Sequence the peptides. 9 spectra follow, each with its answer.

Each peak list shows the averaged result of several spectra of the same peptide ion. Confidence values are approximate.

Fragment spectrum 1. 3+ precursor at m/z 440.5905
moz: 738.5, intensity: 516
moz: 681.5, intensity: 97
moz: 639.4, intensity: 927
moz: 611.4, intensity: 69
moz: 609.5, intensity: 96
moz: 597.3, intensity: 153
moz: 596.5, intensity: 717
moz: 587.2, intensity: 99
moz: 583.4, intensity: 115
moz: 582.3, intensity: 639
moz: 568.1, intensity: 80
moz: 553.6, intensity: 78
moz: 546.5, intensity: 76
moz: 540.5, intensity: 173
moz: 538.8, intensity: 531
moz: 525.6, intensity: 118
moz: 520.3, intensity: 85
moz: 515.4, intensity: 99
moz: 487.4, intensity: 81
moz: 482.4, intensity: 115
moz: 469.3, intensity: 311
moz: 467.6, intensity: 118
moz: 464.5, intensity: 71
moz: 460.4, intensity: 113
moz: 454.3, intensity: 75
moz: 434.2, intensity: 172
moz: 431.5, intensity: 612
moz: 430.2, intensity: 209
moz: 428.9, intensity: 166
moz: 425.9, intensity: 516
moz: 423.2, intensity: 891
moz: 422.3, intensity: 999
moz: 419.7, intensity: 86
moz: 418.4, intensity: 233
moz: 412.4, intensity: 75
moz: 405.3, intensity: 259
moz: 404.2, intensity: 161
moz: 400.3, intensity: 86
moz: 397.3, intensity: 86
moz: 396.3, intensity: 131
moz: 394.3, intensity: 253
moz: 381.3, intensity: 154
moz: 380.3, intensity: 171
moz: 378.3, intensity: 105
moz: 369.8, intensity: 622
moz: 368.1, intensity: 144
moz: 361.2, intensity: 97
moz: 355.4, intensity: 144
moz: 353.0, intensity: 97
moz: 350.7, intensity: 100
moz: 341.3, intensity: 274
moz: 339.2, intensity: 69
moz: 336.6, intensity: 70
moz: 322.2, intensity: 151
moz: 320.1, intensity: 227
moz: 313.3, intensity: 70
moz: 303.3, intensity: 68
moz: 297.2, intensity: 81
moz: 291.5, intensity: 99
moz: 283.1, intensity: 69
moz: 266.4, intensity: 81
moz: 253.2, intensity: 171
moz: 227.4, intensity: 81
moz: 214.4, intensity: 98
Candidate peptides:
* GAVGALIVYDITK, probability 0.99
Fragment matches:
y3+ 361.2
y5+ 639.4
y6+ 738.5
y6++ 369.8
y11++ 596.5
b6+ 469.3
b7+ 582.3
b8+ 681.5
b8++ 341.3
b7+ 13C 583.4

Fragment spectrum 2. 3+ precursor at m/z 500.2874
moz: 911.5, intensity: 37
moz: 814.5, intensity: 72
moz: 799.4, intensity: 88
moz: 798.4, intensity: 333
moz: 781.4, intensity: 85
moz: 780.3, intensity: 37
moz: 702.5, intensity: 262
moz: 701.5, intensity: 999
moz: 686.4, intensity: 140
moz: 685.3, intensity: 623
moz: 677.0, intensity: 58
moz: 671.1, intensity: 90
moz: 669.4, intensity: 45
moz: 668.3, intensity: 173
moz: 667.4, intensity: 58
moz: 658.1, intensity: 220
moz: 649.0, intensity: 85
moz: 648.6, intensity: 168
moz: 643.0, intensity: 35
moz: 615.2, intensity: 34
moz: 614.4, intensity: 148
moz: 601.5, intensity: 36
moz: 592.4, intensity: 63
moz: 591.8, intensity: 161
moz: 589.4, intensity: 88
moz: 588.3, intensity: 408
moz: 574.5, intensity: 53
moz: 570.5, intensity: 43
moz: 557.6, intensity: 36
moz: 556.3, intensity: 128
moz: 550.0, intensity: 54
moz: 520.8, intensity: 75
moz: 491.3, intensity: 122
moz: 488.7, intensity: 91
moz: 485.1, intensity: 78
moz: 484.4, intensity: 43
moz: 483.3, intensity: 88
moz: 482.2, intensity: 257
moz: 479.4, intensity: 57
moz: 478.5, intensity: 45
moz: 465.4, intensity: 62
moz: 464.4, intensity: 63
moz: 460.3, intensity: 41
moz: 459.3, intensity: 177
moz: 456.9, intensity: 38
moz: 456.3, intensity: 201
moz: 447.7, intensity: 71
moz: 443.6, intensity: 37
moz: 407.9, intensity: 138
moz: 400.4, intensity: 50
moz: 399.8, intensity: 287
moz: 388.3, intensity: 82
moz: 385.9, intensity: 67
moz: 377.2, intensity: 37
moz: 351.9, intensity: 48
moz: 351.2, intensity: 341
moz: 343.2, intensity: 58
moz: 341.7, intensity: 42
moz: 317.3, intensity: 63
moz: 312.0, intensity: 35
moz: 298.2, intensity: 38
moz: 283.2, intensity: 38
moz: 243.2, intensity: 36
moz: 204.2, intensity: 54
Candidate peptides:
* IALSDNAIIEAALGK, probability 0.99
Fragment matches:
y2+ 204.2
y3+ 317.3
y4+ 388.3
y5+ 459.3
y6+ 588.3
y7+ 701.5
y7++ 351.2
y8+ 814.5
y8++ 407.9
y12++ 601.5
y13++ 658.1
b3+ 298.2
b6+ 614.4
b7+ 685.3
b8+ 798.4
b8++ 399.8
b9+ 911.5
b9++ 456.3
b10++ 520.8
b11++ 556.3
b12++ 591.8
b13++ 648.6
b14++ 677.0
y10-H2O++ 491.3
b5-H2O+ 482.2
b8-NH3+ 781.4
y5+ 13C 460.3
b5-H2O+ 13C 483.3
y6+ 13C 589.4
b7+ 13C 686.4
y7+ 13C 702.5
b8+ 13C 799.4

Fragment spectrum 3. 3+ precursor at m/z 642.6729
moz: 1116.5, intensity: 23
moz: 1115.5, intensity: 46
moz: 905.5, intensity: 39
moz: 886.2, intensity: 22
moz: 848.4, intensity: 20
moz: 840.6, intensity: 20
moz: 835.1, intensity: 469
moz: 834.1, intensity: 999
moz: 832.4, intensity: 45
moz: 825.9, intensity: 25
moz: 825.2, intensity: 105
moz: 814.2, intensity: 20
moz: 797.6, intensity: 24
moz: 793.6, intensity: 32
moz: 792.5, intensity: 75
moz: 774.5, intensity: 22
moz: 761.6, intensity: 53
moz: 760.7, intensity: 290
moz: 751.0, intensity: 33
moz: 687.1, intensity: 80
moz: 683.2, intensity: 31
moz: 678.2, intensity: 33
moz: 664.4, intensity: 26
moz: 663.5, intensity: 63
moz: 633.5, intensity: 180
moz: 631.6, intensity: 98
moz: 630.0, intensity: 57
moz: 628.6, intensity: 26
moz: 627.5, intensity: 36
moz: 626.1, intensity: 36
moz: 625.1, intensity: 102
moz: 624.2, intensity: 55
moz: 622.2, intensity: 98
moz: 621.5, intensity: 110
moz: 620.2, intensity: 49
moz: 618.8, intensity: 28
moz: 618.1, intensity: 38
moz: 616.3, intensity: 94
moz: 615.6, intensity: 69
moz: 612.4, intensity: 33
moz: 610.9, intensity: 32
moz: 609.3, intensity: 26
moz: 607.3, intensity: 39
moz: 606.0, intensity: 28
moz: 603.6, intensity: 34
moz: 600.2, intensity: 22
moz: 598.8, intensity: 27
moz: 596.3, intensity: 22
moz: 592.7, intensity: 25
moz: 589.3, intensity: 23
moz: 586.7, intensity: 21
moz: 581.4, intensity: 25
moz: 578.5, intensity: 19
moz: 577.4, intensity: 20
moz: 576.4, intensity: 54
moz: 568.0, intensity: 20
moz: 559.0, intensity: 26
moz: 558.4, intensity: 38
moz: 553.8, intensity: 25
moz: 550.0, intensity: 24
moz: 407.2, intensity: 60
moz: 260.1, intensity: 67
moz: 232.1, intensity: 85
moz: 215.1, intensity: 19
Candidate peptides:
* C(+57.02)VFFEKPLLESGTLGTK, probability 0.99
Fragment matches:
y6+ 576.4
y7+ 663.5
y8+ 792.5
y9+ 905.5
y12++ 622.2
y13++ 687.1
y14++ 760.7
y15++ 834.1
b2+ 260.1
b3+ 407.2
y15-H2O++ 825.2
a2+ 232.1
y6+ 13C 577.4
y7+ 13C 664.4
y8+ 13C 793.6

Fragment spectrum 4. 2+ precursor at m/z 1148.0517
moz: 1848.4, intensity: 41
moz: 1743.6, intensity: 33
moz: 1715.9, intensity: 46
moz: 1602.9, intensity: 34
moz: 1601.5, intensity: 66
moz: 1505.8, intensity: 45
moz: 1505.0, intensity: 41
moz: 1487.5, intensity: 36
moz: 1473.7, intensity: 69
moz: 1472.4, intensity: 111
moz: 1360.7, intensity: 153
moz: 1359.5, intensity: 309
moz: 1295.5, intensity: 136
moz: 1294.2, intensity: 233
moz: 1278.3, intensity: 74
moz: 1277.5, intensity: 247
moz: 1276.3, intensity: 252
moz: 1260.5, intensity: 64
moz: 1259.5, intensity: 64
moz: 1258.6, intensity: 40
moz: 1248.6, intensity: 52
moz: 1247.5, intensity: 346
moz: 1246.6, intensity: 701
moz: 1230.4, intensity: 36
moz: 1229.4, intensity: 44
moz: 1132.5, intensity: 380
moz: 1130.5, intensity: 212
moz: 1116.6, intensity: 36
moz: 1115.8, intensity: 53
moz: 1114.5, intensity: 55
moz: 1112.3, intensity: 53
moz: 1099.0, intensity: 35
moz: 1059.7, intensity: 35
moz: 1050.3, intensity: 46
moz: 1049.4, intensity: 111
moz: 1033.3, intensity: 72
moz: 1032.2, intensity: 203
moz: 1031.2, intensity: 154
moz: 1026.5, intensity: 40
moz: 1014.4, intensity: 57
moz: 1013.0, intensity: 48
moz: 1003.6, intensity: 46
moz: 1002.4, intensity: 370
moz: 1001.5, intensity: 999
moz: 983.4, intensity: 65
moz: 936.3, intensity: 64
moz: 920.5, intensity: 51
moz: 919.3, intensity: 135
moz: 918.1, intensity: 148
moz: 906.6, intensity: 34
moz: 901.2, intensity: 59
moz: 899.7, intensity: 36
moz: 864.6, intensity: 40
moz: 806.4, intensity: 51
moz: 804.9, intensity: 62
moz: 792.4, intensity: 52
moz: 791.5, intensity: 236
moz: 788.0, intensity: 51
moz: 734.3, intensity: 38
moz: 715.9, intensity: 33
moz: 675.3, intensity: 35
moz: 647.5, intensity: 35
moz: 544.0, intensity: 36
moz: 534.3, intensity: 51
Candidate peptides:
* ENSFTDELINMPIGSLSGGWK, probability 0.99
Fragment matches:
y5+ 534.3
y7+ 734.3
y8+ 791.5
y10+ 1001.5
y11+ 1132.5
y12+ 1246.6
y13+ 1359.5
y14+ 1472.4
y19++ 1026.5
b8+ 936.3
b9+ 1049.4
b11+ 1294.2
y11-H2O+ 1114.5
b7-NH3+ 806.4
b8-H2O+ 918.1
b9-H2O+ 1031.2
b9-NH3+ 1032.2
b11-H2O+ 1276.3
b13-NH3+ 1487.5
y8+ 13C 792.4
y10+ 13C 1002.4
b9-NH3+ 13C 1033.3
b9+ 13C 1050.3
y12+ 13C 1247.5
y13+ 13C 1360.7

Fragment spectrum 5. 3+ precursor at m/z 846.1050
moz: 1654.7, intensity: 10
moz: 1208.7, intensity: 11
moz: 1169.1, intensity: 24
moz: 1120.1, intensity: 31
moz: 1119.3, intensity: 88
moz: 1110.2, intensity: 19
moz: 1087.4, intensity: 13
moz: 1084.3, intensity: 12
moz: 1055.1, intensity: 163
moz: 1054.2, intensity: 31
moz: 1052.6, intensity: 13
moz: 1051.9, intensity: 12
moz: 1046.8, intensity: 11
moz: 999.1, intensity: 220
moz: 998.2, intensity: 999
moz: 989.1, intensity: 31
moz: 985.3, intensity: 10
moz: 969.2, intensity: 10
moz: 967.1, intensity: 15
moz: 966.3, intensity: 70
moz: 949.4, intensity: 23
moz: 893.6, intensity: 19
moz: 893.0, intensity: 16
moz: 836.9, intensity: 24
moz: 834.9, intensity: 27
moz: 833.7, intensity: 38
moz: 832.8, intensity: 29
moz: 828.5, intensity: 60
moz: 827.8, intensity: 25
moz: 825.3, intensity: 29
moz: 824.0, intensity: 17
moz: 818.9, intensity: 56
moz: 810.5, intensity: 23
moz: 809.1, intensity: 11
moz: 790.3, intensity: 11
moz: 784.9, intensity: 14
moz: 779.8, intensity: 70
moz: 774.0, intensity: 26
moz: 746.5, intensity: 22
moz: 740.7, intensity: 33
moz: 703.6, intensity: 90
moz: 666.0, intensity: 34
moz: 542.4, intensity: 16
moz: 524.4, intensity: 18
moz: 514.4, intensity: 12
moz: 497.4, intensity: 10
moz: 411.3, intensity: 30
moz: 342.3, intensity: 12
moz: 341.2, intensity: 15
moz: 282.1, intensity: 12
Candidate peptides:
* EAVELPLTHPELYEEM(+15.99)GIKPPK, probability 0.90
Fragment matches:
y13++ 774.0
y17++ 998.2
y18+++ 703.6
y19++ 1119.3
y19+++ 746.5
y20++ 1169.1
y20+++ 779.8
y17-H2O++ 989.1
b4-H2O+ 411.3

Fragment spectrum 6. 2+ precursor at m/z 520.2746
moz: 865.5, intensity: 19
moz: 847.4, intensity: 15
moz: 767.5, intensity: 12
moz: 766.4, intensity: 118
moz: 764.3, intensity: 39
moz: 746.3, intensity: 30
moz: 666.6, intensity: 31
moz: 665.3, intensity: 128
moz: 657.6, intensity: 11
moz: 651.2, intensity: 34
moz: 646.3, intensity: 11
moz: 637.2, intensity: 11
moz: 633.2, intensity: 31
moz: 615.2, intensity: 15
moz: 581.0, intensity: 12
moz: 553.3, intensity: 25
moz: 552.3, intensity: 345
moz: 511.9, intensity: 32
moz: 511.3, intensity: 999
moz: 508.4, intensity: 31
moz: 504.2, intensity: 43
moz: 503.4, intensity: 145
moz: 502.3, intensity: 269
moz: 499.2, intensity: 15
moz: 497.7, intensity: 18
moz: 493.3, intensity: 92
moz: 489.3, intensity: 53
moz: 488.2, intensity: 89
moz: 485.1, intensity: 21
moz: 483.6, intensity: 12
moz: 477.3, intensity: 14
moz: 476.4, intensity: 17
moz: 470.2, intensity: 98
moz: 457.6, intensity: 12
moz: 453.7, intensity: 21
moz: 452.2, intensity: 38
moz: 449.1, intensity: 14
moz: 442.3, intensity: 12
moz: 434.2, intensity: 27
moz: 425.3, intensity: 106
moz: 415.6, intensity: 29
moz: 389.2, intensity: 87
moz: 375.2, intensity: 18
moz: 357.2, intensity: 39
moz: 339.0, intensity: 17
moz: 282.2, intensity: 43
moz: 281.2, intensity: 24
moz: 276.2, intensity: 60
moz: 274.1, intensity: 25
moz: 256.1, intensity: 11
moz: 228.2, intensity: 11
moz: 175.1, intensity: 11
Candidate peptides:
* DGTTLYLTR, probability 0.99
Fragment matches:
y1+ 175.1
y2+ 276.2
y3+ 389.2
y4+ 552.3
y5+ 665.3
y6+ 766.4
y7++ 434.2
b3+ 274.1
b5+ 488.2
b6+ 651.2
b7+ 764.3
y7-H2O++ 425.3
y8-H2O++ 453.7
b4-H2O+ 357.2
b5-H2O+ 470.2
b6-H2O+ 633.2
b7-H2O+ 746.3
precursor-H2O++ 511.3
y4+ 13C 553.3
y6+ 13C 767.5

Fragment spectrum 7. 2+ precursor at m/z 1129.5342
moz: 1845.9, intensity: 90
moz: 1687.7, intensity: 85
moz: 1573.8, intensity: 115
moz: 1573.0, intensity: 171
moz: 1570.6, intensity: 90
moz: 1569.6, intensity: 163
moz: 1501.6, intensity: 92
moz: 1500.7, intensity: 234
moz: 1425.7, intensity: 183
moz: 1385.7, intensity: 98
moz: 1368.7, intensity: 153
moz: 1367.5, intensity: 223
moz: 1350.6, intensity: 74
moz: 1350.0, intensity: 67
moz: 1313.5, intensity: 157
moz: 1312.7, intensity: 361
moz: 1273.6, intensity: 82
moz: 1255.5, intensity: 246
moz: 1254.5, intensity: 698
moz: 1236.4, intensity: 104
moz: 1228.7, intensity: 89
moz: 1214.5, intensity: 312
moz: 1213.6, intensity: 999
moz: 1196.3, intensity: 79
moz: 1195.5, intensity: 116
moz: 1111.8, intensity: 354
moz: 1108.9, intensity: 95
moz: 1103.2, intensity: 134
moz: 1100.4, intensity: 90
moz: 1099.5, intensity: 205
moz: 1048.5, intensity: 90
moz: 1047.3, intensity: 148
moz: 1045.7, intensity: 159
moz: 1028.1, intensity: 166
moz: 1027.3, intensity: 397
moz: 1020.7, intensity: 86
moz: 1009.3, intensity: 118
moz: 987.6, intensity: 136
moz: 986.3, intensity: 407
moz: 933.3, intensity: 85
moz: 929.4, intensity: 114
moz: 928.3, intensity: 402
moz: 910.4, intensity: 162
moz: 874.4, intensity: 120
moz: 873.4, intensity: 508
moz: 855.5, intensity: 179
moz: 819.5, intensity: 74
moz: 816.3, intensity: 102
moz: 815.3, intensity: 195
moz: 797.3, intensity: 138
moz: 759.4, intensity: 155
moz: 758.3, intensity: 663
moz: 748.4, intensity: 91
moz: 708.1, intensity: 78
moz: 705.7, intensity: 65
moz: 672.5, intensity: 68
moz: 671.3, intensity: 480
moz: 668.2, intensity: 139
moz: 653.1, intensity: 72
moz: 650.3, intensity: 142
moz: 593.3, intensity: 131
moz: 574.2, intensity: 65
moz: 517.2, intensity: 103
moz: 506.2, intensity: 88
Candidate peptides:
* EPADGTDFLVNLIDSPGHVDF, probability 0.99
Fragment matches:
y4+ 517.2
y5+ 574.2
y6+ 671.3
y7+ 758.3
y8+ 873.4
y9+ 986.3
y10+ 1099.5
y11+ 1213.6
y12+ 1312.7
y13+ 1425.7
y15+ 1687.7
y17+ 1845.9
b13+ 1385.7
b14+ 1500.7
b7-H2O+ 668.2
b8-H2O+ 815.3
b9-H2O+ 928.3
b12-H2O+ 1254.5
y7+ 13C 759.4
b8-H2O+ 13C 816.3
y8+ 13C 874.4
b9-H2O+ 13C 929.4
y10+ 13C 1100.4
y11+ 13C 1214.5
b12-H2O+ 13C 1255.5
y12+ 13C 1313.5
b14+ 13C 1501.6

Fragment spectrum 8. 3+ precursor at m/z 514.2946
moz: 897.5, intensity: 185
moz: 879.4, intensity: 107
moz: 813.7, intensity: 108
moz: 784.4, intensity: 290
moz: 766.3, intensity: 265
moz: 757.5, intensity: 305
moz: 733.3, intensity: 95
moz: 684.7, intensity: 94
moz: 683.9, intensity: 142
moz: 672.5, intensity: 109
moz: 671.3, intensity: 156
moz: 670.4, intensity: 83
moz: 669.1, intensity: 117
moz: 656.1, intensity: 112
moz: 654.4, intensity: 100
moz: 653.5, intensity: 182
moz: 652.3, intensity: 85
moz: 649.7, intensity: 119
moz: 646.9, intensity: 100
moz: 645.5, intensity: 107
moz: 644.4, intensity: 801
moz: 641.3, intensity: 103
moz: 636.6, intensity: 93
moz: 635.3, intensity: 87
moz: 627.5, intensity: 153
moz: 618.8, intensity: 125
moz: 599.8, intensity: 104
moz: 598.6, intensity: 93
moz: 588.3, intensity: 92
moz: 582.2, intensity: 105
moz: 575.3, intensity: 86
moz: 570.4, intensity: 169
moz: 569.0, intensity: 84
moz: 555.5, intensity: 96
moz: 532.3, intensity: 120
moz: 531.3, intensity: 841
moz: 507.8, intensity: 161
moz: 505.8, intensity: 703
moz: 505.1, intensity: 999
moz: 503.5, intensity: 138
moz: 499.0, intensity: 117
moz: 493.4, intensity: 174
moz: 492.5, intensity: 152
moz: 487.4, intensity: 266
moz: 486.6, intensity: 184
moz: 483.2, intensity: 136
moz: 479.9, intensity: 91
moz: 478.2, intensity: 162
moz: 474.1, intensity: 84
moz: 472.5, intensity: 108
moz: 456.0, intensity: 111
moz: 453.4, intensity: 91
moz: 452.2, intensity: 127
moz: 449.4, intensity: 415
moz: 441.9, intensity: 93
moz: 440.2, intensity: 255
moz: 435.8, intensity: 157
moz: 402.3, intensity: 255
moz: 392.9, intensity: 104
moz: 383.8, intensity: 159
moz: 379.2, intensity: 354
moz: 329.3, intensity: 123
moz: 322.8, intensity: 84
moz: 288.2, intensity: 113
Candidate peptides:
* EAKGGEVILLENLR, probability 0.99
Fragment matches:
y2+ 288.2
y3+ 402.3
y4+ 531.3
y5+ 644.4
y6+ 757.5
y6++ 379.2
y7++ 435.8
b7+ 671.3
b8+ 784.4
b8++ 392.9
b9+ 897.5
b9++ 449.4
b10++ 505.8
b11++ 570.4
b12++ 627.5
b13++ 683.9
y4+ 13C 532.3
y5+ 13C 645.5

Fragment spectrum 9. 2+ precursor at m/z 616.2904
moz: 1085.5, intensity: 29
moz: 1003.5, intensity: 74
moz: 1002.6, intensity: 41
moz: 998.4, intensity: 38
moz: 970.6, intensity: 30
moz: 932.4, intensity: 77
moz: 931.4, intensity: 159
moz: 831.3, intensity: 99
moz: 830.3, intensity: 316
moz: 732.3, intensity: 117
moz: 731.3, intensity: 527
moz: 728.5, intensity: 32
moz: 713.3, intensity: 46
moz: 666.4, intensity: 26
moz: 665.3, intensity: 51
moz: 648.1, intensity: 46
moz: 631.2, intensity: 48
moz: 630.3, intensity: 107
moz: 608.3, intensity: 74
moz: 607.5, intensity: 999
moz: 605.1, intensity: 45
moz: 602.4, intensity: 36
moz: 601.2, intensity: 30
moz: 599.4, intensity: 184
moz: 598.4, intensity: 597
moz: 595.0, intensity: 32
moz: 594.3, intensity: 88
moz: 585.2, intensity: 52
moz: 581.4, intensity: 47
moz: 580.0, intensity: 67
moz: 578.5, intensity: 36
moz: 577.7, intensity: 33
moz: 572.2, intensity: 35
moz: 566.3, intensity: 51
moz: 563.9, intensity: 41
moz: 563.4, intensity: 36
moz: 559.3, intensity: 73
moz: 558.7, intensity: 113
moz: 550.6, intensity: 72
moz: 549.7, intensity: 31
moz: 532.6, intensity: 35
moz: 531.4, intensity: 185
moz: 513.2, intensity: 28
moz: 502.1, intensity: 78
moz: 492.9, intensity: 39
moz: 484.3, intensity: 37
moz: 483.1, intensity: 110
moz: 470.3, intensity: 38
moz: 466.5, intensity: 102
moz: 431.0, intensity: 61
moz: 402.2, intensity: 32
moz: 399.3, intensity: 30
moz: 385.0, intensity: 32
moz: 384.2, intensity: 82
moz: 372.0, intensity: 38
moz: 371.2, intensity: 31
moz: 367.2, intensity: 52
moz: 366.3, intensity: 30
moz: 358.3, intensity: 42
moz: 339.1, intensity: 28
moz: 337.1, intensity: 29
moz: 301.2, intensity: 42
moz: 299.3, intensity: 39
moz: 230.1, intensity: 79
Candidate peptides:
* DNATVTVC(+57.02)HSK, probability 0.99
Fragment matches:
y3+ 371.2
y4+ 531.4
y5+ 630.3
y6+ 731.3
y7+ 830.3
y8+ 931.4
y8++ 466.5
y10++ 558.7
b2+ 230.1
b3+ 301.2
b4+ 402.2
b6+ 602.4
b9+ 998.4
b10+ 1085.5
y4-H2O+ 513.2
y6-H2O+ 713.3
b4-H2O+ 384.2
b5-H2O+ 483.1
b6-NH3+ 585.2
precursor-H2O++ 607.5
y4+ 13C 532.6
y5+ 13C 631.2
y6+ 13C 732.3
y7+ 13C 831.3
y8+ 13C 932.4

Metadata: The sample was prepared from Schizosaccharomyces pombe. Fragmentation | CID. Fragment tolerance: 0.5 m/z.